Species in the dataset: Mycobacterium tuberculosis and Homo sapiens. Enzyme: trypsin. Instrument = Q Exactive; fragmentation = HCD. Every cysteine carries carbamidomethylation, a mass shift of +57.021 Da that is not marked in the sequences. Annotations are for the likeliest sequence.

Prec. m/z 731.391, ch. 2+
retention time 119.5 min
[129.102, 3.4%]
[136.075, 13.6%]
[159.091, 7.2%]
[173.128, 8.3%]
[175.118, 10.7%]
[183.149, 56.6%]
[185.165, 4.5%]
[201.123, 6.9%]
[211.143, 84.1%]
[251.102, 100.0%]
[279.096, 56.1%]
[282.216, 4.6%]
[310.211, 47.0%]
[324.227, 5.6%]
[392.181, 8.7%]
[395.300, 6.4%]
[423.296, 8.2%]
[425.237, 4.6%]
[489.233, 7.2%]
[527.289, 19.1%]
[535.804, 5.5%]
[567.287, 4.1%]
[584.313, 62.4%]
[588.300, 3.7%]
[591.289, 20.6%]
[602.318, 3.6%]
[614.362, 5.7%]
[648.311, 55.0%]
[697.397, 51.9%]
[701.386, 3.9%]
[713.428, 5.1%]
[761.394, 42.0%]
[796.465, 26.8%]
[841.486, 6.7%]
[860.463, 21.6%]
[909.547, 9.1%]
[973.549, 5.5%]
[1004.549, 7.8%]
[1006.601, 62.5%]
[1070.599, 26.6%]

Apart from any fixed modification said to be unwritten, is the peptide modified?
Yes, namely oxidation on M12.

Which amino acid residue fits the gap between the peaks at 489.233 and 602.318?
The observed gap, 113.085, agrees with the residue mass of leucine or isoleucine (L/I), 113.084.

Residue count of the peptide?
13 residues long.

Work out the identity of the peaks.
{"175.12": "y1+ +R", "591.29": "y5+", "648.31": "y6+ +G", "761.39": "y7+ +L", "860.46": "y8+ +V", "973.55": "y9+ +L", "1070.60": "y10+ +P", "535.80": "y10++", "279.10": "b2+ +DY", "392.18": "b3+ +L", "489.23": "b4+ +P", "602.32": "b5+ +L", "701.39": "b6+ +V", "584.31": "y6-CH4SO+", "697.40": "y7-CH4SO+", "909.55": "y9-CH4SO+", "1006.60": "y10-CH4SO+", "527.29": "y10-NH3++", "796.47": "b7-H2O+", "251.10": "a2+", "183.15": "int. LP-CO", "211.14": "int. LP", "310.21": "int. PLV", "324.23": "int. LPL", "423.30": "int. LPLV", "136.08": "imm(Y)"}

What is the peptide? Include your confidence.
DYLPLVLGPTAM[+15.9949]R
P(correct): 99%

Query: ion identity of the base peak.
The m/z 251.102 peak is a2+, meaning the first 2 residues (DY), charge 1+, minus CO.